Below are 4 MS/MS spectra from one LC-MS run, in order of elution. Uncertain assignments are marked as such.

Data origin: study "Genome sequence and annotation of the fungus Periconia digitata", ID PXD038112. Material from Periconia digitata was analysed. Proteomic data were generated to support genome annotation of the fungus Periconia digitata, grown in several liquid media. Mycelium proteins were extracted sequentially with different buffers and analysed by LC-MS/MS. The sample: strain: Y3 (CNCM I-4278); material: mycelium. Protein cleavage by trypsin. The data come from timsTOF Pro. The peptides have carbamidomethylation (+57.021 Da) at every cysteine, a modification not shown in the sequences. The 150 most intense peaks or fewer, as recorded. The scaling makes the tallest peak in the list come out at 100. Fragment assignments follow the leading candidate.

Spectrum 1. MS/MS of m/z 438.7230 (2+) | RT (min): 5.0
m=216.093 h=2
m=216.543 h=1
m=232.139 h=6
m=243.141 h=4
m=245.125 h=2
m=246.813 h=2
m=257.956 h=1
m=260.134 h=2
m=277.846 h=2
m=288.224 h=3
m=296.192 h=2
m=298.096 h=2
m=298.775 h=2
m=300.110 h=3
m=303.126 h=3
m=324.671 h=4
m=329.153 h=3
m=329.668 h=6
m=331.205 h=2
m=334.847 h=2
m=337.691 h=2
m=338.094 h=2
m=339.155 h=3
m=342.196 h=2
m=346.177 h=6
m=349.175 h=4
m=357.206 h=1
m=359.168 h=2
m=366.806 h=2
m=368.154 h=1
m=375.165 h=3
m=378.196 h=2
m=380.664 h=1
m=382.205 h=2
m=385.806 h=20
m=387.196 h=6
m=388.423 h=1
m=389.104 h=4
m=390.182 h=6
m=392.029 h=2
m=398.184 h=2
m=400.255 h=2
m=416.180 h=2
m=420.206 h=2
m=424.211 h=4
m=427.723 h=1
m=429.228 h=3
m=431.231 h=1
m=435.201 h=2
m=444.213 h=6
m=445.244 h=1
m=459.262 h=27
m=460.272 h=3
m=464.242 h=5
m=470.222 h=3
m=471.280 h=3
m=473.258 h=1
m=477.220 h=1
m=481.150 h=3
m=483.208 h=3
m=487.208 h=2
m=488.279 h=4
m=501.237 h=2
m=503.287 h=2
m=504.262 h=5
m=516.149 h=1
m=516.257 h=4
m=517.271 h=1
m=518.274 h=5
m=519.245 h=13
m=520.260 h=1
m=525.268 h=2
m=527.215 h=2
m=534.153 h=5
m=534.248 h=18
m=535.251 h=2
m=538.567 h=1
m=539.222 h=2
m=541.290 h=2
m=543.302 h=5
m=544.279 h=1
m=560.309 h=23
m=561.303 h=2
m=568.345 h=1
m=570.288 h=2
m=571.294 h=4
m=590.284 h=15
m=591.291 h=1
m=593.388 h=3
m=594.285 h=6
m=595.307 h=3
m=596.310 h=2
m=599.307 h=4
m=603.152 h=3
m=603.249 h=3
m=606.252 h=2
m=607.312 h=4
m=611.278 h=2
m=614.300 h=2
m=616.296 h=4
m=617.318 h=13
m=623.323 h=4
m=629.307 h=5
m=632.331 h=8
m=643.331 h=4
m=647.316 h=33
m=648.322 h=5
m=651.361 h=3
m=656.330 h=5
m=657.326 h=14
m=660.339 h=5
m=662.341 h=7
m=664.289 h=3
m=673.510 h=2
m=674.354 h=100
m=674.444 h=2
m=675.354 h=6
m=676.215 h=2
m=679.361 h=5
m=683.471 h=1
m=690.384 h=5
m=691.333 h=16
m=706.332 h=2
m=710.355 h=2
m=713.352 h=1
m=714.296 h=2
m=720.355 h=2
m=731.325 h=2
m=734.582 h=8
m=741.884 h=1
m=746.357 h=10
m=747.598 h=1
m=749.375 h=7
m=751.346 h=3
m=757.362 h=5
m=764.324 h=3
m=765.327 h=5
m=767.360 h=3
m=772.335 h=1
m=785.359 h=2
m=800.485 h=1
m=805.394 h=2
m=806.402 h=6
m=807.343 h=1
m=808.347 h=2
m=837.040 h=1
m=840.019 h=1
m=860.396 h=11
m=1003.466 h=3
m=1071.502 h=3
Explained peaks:
ion	m/z
y2	232.139
y3	346.177
y4	459.262
y5	560.309
y6	674.354
y7	805.394
y3-NH3	329.153
y6-H2O	656.330
y6-NH3	657.326
y6 iso1	675.354
Peptide candidates: {"AMNTLNGR": 0.90}
Modifications: none
Mass error: +3.5 ppm
Explained intensity: 27%

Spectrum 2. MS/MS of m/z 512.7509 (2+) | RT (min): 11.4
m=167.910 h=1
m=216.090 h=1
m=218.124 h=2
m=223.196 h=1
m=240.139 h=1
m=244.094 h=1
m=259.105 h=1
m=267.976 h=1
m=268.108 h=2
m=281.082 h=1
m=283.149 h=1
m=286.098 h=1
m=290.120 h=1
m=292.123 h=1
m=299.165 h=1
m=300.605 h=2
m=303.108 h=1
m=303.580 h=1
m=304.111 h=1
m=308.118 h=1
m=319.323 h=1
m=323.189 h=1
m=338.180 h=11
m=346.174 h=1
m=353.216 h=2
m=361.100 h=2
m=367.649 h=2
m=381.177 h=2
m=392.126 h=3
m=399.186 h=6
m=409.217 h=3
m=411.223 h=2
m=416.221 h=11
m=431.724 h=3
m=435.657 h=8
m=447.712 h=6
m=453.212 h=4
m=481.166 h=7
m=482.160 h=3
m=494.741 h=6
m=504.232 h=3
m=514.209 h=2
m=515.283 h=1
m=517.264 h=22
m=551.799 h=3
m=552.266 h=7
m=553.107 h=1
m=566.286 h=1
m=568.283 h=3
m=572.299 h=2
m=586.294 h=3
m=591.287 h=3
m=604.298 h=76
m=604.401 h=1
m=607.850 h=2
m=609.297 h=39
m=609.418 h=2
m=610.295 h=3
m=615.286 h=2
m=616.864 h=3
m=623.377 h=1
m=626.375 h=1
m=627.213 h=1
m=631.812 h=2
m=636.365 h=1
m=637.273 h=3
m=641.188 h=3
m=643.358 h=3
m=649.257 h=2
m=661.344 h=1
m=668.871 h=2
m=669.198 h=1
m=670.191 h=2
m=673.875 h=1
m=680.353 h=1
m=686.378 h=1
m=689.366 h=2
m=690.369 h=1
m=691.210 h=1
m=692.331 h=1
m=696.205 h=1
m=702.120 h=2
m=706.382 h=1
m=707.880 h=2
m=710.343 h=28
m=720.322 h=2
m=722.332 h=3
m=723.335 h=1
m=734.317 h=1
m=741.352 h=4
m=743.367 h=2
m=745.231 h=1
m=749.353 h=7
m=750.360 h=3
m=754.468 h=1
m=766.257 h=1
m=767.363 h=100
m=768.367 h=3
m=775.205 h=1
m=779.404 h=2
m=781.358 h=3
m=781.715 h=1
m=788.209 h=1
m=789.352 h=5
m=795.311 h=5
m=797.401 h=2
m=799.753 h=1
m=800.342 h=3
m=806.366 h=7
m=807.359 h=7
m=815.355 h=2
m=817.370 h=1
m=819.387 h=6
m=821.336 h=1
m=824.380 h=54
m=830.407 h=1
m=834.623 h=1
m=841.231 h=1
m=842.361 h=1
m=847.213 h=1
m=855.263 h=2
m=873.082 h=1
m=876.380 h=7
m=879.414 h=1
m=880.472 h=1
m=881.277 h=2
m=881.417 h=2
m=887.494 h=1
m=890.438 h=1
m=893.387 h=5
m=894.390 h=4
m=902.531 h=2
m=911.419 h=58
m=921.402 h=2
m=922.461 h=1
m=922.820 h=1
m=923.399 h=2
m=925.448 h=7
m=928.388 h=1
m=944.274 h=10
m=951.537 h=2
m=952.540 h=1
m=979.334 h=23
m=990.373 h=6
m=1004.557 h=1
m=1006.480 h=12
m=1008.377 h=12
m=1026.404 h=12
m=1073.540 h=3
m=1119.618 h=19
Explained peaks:
ion	m/z
y2	338.180
y3	453.212
y4	552.266
y5	609.297
y6	710.343
y7	824.380
y8	911.419
b4	416.221
b6	572.299
y5-H2O	591.287
y6-H2O	692.331
y7-H2O	806.366
y7-NH3	807.359
b4-NH3	399.186
precursor-NH3²⁺	504.232
y5 iso1	610.295
Peptide candidates: {"LSNTGVDYR": 0.95}
Modifications: none
Mass error: -11.0 ppm
Explained intensity: 31%

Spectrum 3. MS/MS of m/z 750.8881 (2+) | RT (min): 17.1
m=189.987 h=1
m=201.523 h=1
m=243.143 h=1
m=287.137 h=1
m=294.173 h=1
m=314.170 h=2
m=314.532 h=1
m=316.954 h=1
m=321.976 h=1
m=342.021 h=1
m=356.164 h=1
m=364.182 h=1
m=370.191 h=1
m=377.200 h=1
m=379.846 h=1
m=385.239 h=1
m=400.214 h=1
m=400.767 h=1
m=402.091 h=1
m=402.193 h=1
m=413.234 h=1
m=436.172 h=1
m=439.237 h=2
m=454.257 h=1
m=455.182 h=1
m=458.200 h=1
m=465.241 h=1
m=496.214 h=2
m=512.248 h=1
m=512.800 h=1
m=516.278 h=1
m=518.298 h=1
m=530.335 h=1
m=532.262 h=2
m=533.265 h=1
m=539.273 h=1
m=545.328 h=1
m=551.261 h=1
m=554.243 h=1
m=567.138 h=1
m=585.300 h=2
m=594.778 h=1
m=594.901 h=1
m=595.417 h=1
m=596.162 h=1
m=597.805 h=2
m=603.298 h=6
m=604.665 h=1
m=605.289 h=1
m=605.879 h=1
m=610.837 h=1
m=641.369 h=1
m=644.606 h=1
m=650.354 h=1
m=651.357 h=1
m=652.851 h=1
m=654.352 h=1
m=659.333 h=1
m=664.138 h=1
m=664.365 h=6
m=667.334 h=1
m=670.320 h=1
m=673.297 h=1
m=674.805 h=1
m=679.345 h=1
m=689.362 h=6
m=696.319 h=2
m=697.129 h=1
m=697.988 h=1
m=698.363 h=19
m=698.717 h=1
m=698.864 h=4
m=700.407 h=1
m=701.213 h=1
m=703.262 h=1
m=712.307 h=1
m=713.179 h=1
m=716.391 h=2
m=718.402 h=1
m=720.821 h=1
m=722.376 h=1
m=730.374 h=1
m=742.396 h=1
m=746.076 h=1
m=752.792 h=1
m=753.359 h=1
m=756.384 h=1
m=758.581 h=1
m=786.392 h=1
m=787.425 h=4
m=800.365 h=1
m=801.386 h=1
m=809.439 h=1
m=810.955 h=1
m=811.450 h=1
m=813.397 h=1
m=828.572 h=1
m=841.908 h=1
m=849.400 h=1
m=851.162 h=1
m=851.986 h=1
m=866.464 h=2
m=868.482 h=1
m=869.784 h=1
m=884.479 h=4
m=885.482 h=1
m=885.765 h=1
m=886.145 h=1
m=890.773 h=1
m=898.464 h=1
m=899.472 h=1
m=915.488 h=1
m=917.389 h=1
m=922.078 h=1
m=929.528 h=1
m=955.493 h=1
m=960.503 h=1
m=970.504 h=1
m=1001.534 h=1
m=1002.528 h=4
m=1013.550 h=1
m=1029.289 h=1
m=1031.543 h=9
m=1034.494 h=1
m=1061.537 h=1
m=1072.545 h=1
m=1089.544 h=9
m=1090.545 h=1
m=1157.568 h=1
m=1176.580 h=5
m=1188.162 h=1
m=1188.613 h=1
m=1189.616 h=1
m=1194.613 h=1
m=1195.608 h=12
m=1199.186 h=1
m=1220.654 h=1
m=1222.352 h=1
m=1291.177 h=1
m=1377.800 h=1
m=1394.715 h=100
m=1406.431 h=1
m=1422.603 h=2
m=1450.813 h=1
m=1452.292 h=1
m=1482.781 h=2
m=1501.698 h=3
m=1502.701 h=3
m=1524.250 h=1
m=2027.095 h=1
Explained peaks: no ion series assigned
Peptide candidates: none found

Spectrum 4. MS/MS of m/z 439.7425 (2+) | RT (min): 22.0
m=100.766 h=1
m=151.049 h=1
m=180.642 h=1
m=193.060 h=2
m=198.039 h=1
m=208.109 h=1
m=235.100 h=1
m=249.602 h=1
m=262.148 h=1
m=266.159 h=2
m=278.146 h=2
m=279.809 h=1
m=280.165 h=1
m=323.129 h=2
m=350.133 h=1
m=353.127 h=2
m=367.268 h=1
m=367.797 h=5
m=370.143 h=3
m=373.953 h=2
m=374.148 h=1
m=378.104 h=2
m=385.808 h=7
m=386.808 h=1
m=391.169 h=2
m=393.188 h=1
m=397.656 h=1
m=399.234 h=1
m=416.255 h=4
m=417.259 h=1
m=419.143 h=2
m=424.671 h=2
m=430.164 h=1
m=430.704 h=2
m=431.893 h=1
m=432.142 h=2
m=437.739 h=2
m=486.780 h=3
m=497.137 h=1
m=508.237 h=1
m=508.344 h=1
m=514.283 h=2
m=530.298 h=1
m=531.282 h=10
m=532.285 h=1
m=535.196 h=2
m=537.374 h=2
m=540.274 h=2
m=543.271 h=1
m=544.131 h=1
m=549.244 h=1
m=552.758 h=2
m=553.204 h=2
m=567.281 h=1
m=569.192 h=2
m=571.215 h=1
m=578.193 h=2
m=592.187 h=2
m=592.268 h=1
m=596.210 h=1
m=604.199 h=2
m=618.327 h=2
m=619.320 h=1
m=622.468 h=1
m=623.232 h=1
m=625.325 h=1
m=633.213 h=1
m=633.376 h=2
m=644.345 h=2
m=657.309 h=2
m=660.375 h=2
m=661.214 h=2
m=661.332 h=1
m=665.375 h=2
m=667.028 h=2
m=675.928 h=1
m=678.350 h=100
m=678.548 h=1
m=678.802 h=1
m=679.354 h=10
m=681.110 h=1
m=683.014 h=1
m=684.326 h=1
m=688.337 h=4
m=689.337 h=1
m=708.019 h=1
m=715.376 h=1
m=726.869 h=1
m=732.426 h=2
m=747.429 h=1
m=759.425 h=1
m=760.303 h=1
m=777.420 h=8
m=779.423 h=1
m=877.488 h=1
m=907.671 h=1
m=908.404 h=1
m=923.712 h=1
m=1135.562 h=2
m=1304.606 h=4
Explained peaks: no ion series assigned
Peptide candidates: none found